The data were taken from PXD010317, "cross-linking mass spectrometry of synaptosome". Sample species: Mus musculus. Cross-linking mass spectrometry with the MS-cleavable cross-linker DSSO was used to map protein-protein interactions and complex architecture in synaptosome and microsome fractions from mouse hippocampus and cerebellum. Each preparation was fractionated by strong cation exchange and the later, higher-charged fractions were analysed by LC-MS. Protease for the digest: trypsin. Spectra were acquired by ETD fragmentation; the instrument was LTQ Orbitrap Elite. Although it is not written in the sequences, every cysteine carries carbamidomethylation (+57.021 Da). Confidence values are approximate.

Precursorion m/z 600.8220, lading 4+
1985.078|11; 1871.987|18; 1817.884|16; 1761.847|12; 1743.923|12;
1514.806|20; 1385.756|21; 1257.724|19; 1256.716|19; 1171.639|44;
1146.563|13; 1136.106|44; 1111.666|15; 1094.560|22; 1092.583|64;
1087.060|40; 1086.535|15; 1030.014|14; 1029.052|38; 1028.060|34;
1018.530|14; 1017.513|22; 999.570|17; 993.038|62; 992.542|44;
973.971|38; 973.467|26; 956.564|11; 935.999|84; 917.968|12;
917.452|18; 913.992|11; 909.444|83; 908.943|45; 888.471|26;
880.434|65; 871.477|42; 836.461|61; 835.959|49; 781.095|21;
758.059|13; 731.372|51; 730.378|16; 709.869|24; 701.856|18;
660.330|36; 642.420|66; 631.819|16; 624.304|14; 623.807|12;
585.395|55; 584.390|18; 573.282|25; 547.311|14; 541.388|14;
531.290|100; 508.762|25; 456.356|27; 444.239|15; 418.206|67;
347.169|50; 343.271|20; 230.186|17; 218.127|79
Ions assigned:
- 547.311: y5
- 218.127: z2
- 347.169: z3
- 418.206: z4
- 531.290: z5
- 660.330: z6
- 731.372: z7
- 444.239: z8(2+)
- 508.762: z9(2+)
- 573.282: z10(2+)
- 623.807: z11(2+)
- 701.856: z12(2+)
- 880.434: z15(2+)
- 908.943: z16(2+)
- 973.467: z17(2+)
- 1030.014: z18(2+)
- 230.186: c2
- 343.271: c3
- 456.356: c4
- 585.395: c5
- 642.420: c6
- 999.570: c9
- 1256.716: c11
- 1385.756: c12
- 1514.806: c13
- 835.959: c14(2+)
- 871.477: c15(2+)
- 935.999: c16(2+)
- 992.542: c17(2+)
- 1028.060: c18(2+)
- 1092.583: c19(2+)
- 1136.106: c20(2+)
- 1146.563: z10+H
- 1817.884: z16+H
- 584.390: c5-H
- 624.304: z11(2+) isotope
- 836.461: c14(2+) isotope
- 909.444: z16(2+) isotope
- 973.971: z17(2+) isotope
- 993.038: c17(2+) isotope
- 1257.724: c11 isotope
Assignment: LVIIEGDLERTEERAELAESK (secure)
PTMs: none
Calculated mass: 2399.2544 Da
Mass error: +1.9 ppm
Intensity explained: 78%
Bonds covered: 17 of 20
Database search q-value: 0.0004
Protein's organism: Mus musculus
Observed mass: 2399.259 Da